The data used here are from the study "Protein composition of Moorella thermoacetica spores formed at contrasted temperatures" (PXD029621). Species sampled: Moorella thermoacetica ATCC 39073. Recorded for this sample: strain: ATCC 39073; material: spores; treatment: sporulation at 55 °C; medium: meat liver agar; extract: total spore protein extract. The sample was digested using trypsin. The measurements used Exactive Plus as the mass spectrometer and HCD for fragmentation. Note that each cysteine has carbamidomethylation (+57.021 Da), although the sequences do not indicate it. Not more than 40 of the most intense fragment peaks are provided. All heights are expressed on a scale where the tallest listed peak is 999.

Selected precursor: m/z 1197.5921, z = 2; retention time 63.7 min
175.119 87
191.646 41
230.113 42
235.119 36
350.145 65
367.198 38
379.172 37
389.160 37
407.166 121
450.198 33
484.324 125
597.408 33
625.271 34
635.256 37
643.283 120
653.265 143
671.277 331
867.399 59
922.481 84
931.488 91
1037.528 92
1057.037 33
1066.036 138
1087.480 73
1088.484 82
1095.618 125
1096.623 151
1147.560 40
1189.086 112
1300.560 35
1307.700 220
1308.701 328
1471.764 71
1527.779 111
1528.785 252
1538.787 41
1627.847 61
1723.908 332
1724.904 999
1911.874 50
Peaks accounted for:
ion	m/z
y1 +R	175.12
y4 +PVI	484.32
y5 +L	597.41
y9	1095.62
y11 +PD	1307.70
y13 +GY	1527.78
y15 +PV	1723.91
b6	671.28
b8 +PV	867.40
b10 +GY	1087.48
b6-H2O	653.27
a6	643.28
precursor-NH3++	1189.09
PDH internal	350.15
GPDH internal	407.17
b10 M+1	1088.48
y9 M+1	1096.62
y11 M+1	1308.70
Call: TYGPDHPVGYPDTAYYLPVIR
Reliability: strong
Next best: none found
Formula: C113H160N26O32
Monoisotopic mass: 2393.1692 Da
Precursor neutral mass: 2393.170 Da
Order not fixed by the main ion series: T1-H6, P7-V8, G9-Y10, P11-D12, T13-Y16, P18-I20